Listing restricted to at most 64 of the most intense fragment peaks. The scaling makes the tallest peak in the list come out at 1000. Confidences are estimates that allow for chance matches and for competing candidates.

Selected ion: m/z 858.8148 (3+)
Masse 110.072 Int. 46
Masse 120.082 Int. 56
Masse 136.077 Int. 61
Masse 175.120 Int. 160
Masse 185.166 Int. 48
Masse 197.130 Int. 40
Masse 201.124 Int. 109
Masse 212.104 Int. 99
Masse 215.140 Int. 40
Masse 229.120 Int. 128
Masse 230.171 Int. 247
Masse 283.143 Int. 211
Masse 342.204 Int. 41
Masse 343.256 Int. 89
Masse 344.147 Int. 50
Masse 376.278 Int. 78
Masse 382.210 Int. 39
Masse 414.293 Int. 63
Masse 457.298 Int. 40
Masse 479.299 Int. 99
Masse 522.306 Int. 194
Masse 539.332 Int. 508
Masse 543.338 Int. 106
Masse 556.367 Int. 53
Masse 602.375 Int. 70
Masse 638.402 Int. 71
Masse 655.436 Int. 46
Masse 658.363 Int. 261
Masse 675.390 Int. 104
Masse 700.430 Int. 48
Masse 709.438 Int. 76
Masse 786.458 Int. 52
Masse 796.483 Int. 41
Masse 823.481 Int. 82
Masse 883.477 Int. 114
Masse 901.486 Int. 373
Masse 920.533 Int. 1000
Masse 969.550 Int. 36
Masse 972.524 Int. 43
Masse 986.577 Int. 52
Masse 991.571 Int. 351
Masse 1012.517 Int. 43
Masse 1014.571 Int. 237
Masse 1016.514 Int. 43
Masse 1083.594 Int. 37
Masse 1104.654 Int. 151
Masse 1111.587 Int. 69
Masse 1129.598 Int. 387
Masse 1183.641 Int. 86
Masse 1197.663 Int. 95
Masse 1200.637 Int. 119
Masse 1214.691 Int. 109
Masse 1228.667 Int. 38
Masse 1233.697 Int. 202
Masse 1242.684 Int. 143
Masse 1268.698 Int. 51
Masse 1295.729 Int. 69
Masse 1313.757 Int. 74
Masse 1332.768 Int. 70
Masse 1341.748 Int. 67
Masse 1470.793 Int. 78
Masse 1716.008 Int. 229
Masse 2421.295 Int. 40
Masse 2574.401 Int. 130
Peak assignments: 920.53 y9, 539.33 y5, 1129.60 b8, 901.49 b6, 991.57 y10, 230.17 intact tag, 1014.57 b7, 283.14 int. APN, 1233.70 y12, 522.31 y5-NH3, 175.12 y1, 1104.65 y11, 1242.68 b9, 229.12 int. DL, 883.48 b6-H2O, 1214.69 a9, 201.12 int. DL-CO, 212.10 int. PN, 823.48 y8, 1470.79 b11, 709.44 y7, 1313.76 a10, 638.40 y6, 1332.77 y13, 1111.59 b8-H2O, 1341.75 b10, 786.46 b5, 986.58 a7, 344.15 int. DLD, 342.20 int. LDL, 197.13 int. VP, 382.21 int. PNAV
Assignment: LAEDK[+229.1629]DLDLVEIAPNAVPPVAR - firm
Mods: a TMT 6/10/11-plex tag on K5 | Formula: C112[13C]4H193N28[15N]O36 | Calculated mass: 2573.4268 Da | Precursor mass error: -1.6 ppm | Intensity explained: 70% | Bond coverage: 14 of 21 | Protein: Translation initiation factor IF-3 (infC, A0AAE5ZCV1)

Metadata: organism=Cupriavidus necator H16. The sample: strain: H16; material: cells. Enzyme used for proteolysis: trypsin. Analysis was carried out on Q Exactive. These are deconvoluted peaks, so an ion of higher charge, the precursor included, can appear at its 1+ m/z.